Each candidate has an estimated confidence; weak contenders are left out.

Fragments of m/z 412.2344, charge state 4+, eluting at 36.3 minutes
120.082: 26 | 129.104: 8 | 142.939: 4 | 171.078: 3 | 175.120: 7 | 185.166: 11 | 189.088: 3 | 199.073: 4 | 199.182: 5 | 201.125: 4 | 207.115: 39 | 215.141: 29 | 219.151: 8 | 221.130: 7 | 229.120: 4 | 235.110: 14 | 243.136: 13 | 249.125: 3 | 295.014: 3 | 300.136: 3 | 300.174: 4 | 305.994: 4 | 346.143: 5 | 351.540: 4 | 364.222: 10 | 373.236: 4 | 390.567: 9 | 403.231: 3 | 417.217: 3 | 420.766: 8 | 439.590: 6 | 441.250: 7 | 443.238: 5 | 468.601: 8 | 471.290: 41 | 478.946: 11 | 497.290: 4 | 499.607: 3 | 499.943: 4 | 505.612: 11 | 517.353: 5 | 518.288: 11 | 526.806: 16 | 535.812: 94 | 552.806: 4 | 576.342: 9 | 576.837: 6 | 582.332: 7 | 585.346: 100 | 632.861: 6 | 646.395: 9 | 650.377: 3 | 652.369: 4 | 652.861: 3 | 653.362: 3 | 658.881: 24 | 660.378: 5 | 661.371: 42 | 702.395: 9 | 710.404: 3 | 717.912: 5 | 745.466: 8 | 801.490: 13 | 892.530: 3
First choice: IESFVETLKRGGGPR, 99%
Formula: C72H120N22O22 | Calculated monoisotopic mass: 1644.8948 Da | Error: +8.3 ppm | Explained intensity: 65% | Cleavages seen: 10 of 14 | Protein match: Translation initiation factor eIF2B subunit beta (EIF2B2, P49770) | Taxon: Homo sapiens | Precursor neutral mass: 1644.908 Da
Peak assignments: 585.346 [y11++], 535.812 [y10++], 471.290 [y9++], 207.115 [SF-CO internal], 215.141 [a2], 120.082 [imm. F], 658.881 [y12++], 526.806 [y10-H2O++], 235.110 [SF internal], 243.136 [b2], 364.222 [y7++], 576.342 [y11-H2O++], 702.395 [y13++], 390.567 [y11+++], 468.601 [y13+++], 420.766 [y8++], 175.120 [y1], 576.837 [y11-NH3++], 439.590 [y12+++], 443.238 [y5], 229.120 [VE internal], 300.174 [y6++], 201.125 [VE-CO internal]

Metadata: The sample originates from Homo sapiens. Digestion protease: trypsin. MS/MS fragmentation: HCD.